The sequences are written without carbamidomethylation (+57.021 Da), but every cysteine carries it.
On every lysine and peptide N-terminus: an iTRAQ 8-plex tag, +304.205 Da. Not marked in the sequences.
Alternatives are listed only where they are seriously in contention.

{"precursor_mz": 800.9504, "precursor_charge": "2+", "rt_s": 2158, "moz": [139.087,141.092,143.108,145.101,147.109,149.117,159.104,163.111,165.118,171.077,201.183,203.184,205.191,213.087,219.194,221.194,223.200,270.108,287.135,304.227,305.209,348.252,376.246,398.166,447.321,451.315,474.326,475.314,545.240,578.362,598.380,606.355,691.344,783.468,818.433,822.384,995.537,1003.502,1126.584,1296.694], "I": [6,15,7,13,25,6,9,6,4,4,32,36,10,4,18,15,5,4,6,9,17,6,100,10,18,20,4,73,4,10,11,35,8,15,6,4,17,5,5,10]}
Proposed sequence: AVMPDGQFK
ID confidence: 99%
Also possible: none
Modified residues: only the fixed ones
Molecular formula: C58[13C]14H117N17[15N]2O19S
Error: -2.6 ppm
Share of listed intensity explained: 58%
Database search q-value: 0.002
Measured neutral mass: 1599.886 Da
Termini: one end was not made by the enzyme
Order taken from the database: P4-D5, G6-Q7
Peak assignments:
- 213.087: internal PD
- 270.108: internal PDG
- 305.209: cleaved tag
- 348.252: a1
- 376.246: b1
- 398.166: internal PDGQ
- 447.321: a2
- 451.315: y1
- 475.314: b2
- 578.362: a3
- 598.380: y2
- 606.355: b3
- 783.468: y4
- 818.433: b5
- 995.537: y6
- 1003.502: b7
- 1126.584: y7

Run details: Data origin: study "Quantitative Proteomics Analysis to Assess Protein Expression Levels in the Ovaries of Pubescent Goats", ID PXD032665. Sample from Capra hircus. Experimental condition: strain: Anhui white goat; material: ovary; itraq mix: prepubertal and pubertal ovaries. The sample was digested using trypsin. The data come from Q Exactive HF.